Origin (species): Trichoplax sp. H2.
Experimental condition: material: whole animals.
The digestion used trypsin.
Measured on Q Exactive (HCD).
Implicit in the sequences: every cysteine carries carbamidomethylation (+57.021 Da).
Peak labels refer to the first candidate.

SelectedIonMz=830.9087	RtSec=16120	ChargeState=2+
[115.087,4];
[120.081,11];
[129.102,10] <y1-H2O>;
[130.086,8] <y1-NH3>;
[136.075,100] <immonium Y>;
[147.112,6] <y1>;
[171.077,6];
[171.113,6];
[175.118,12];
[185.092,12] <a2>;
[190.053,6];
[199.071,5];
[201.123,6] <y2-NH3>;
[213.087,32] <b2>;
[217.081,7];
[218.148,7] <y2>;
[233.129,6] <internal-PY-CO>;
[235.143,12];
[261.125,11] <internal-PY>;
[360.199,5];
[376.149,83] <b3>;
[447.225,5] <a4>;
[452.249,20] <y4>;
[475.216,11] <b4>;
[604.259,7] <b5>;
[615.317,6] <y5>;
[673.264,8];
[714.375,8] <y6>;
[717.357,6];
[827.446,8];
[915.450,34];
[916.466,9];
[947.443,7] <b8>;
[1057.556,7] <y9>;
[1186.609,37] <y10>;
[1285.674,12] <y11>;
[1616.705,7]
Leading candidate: DPYVETELVYAYAK (prob. 0.99)
Mods: none; Elemental formula: C78H113N15O25; Calculated monoisotopic mass: 1659.8032 Da; Share of listed intensity explained: 73%; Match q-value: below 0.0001; Precursor neutral mass: 1659.803 Da